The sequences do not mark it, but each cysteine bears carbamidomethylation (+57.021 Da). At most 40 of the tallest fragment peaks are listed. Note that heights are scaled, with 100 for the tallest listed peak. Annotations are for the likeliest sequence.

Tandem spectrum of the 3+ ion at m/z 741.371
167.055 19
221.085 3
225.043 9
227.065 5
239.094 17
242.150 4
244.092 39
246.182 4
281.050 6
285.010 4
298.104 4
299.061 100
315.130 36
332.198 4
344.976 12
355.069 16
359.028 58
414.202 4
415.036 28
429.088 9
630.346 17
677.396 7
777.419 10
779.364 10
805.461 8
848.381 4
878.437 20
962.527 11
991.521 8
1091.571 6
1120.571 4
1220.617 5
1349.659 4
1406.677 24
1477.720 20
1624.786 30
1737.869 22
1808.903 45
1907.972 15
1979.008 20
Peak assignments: {"y2": 246.182, "y6": 630.346, "y7": 777.419, "y9": 962.527, "y10": 1091.571, "y11": 1220.617, "y12": 1349.659, "y13": 1406.677, "y14": 1477.720, "y15": 1624.786, "y16": 1737.869, "y17": 1808.903, "y18": 1907.972, "y19": 1979.008, "b2": 244.092, "b3": 315.130, "b4": 414.202, "b2-NH3": 227.065, "b3-NH3": 298.104, "internal-AVA": 242.150, "internal-ALF": 332.198}
Candidates:
  DQAVALFAGEEEGKFPASEVK (confidence 99%)
PTMs: none
Share of listed intensity explained: 49%
Cleavages seen: 14 of 20
Neutral mass: 2221.091 Da

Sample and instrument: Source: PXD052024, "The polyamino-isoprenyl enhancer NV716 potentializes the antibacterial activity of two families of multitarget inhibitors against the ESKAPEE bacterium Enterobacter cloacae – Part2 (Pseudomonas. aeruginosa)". Biological source: Pseudomonas aeruginosa BWHPSA046. Conditions of this sample: strain: PAO1; material: total cell lysate; extract: streptavidin enrichment of desthiobiotin-clicked proteins. Protein digestion was performed with trypsin. The peptides were measured on Q Exactive Plus. Multiply charged fragments may be listed at their singly charged m/z, since the data were charge-deconvoluted.